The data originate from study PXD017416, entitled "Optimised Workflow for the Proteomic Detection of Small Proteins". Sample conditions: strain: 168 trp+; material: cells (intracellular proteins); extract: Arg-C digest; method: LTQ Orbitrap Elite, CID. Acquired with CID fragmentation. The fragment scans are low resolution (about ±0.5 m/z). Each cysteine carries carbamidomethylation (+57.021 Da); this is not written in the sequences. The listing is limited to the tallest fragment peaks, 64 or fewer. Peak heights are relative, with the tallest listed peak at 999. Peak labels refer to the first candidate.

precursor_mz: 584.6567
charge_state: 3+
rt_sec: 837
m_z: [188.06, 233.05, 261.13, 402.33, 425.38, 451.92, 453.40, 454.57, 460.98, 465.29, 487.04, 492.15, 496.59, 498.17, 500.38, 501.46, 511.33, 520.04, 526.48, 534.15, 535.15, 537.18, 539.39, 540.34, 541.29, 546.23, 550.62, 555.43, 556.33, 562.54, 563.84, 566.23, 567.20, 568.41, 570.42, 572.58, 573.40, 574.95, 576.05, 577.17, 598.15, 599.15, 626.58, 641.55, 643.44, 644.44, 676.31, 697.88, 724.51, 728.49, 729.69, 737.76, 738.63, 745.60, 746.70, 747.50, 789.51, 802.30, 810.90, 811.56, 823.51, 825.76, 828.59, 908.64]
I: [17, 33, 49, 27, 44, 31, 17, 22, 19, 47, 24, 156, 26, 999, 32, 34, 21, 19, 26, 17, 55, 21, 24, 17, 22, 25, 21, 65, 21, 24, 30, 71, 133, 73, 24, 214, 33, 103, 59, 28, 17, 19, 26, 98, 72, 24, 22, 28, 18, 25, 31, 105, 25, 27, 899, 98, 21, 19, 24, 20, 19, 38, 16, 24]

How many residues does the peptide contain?
The peptide is 16 residues long.

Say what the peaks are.
m/z 402.33: y(3)
m/z 501.46: y(4)
m/z 572.58: y(5)
m/z 643.44: y(6)
m/z 828.59: y(8)
m/z 641.55: y(12)(2+)
m/z 746.70: y(14)(2+)
m/z 498.17: y(14)(3+)
m/z 261.13: b(2)
m/z 789.51: b(15)(2+)
m/z 737.76: y(14)-H2O(2+)
m/z 492.15: y(14)-H2O(3+)
m/z 573.40: y(5)+i
m/z 644.44: y(6)+i

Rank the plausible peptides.
MEPLKSHTGKAAVLNR
Chance of being right: 0.99